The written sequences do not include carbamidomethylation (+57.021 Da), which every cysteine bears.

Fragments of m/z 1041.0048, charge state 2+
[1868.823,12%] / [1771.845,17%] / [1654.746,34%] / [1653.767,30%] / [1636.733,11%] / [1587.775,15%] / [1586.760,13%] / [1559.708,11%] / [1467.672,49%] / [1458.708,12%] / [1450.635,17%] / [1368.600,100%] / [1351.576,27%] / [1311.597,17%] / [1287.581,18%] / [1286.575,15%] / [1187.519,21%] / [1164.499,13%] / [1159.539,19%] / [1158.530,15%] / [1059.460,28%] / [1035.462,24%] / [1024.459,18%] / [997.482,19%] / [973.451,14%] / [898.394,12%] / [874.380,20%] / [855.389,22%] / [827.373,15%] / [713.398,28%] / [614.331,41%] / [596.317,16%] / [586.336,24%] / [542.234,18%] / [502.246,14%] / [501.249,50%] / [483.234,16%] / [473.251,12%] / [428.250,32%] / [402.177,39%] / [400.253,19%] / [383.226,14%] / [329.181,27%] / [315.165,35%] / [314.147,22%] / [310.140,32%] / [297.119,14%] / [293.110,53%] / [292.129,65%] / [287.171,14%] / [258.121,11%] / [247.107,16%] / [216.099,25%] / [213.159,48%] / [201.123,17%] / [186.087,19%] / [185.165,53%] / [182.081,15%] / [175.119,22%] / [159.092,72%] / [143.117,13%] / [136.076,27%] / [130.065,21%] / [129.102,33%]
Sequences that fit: {"VLSGAWVGFEHAGFQGQQY": "very high, 99%"}
Modifications: none
Monoisotopic mass: 2079.9803 Da
Matched intensity: 66%
Bond coverage: 13 of 18
Species: Homo sapiens
Termini: one end was not made by the enzyme
Order not shown by the fragments: V1-L2, S3-A5, G13-F14, G16-Q17
Annotation:
- 136.08: Imm-Y
- 159.09: Imm-W
- 182.08: y1
- 185.17: a2
- 186.09: int. QG
- 201.12: int. LS
- 213.16: b2
- 216.10: int. SGA
- 258.12: int. AW
- 292.13: y2-H2O
- 293.11: y2-NH3
- 310.14: y2
- 314.15: int. QGQ
- 329.18: int. LSGA
- 400.25: a5
- 402.18: int. SGAW
- 428.25: b5
- 586.34: a6
- 596.32: b6-H2O
- 614.33: b6
- 713.40: b7
- 827.37: y7
- 898.39: y8
- 1035.46: y9
- 1164.50: y10
- 1311.60: y11
- 1351.58: y12-NH3
- 1368.60: y12
- 1450.64: y13-NH3
- 1458.71: b14
- 1467.67: y13
- 1586.76: b15
- 1587.78: b15 isotope
- 1636.73: y14-NH3
- 1653.77: y14
- 1771.85: b17
- 1868.82: y17

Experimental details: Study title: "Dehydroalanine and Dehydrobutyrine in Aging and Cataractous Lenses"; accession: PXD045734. Source organism: Homo sapiens. Peptides were produced with trypsin as the protease. Instrument: Q Exactive (fragmentation by HCD).